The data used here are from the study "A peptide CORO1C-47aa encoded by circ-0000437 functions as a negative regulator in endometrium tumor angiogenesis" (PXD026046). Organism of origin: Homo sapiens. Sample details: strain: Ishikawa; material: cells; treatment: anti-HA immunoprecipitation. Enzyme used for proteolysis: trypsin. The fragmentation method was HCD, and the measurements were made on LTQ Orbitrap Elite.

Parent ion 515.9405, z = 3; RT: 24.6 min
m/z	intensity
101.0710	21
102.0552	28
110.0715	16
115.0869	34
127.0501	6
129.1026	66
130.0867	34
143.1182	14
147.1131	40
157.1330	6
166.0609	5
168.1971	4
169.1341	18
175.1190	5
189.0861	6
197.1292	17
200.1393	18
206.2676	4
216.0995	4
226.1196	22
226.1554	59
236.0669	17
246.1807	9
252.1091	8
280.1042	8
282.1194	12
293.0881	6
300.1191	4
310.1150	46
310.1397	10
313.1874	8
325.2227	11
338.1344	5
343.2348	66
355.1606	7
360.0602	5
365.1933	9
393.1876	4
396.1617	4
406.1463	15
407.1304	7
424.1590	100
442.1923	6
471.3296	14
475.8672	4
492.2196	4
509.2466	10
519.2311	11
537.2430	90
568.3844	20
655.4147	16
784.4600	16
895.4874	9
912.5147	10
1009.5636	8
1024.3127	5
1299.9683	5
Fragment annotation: 147.1131: y1 | 246.1807: y2 | 343.2348: y3 | 471.3296: y4 | 568.3844: y5 | 655.4147: y6 | 784.4600: y7 | 912.5147: y8 | 1009.5636: y9 | 310.1150: b2 | 424.1590: b3 | 537.2430: b4 | 129.1026: y1-18 | 130.0867: y1-17 | 325.2227: y3-18 | 895.4874: y8-17 | 406.1463: b3-18 | 407.1304: b3-17 | 519.2311: b4-18 | 282.1194: a2 | 396.1617: a3 | 509.2466: a4 | 169.1341: int. PV-28 | 197.1292: int. PV | 226.1196: int. PQ | 226.1554: int. PK | 252.1091: int. HN | 313.1874: int. SPK | 355.1606: int. PQE | 365.1933: int. HNI | 442.1923: int. PQES | 101.0710: imm. Q | 102.0552: imm. E | 110.0715: imm. H
Peptide: (cam)-DHNIPQESPKPVK
Estimated probability: 0.30
Not ruled out: DH(cam)NIPQESPKPVK, probability 0.30; D(cam)HNIPQESPKPVK, probability 0.10
The fragments leave the site open.
Neutral mass: 1544.800 Da